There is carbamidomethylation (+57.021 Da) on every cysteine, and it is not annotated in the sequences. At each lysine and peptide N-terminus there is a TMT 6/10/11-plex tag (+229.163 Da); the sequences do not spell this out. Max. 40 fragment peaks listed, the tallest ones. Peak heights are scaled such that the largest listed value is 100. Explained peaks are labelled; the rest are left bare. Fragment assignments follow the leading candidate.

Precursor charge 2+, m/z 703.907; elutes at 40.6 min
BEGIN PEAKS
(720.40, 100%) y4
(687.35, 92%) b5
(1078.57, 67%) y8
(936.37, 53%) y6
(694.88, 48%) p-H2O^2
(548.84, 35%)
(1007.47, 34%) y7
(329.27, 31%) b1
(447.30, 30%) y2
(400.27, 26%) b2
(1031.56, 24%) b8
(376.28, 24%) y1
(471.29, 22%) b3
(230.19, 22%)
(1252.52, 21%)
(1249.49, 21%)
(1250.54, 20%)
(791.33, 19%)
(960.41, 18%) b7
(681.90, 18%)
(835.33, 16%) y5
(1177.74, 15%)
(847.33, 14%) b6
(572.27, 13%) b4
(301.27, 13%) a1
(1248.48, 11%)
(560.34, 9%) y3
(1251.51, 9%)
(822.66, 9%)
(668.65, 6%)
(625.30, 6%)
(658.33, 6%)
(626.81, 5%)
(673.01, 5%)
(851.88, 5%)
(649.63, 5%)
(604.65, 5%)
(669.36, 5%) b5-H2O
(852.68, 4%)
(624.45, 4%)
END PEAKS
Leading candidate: VAATDCIAK, probability 99%
Mods: only the fixed ones; Theoretical neutral mass: 1405.8005 Da; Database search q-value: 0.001; Protein: Alpha-2-HS-glycoprotein (AHSG, P12763); Position in protein: 203-211; Observed mass: 1405.799 Da; Peptide ends: one end was not made by the enzyme

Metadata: The sample was prepared from Mus musculus. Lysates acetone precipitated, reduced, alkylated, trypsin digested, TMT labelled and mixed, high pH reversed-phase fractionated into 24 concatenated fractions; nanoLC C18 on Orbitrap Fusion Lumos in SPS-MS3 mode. Digested with trypsin. Fragmentation technique: CID. Fragment masses are of low resolution, good to about 0.5 m/z.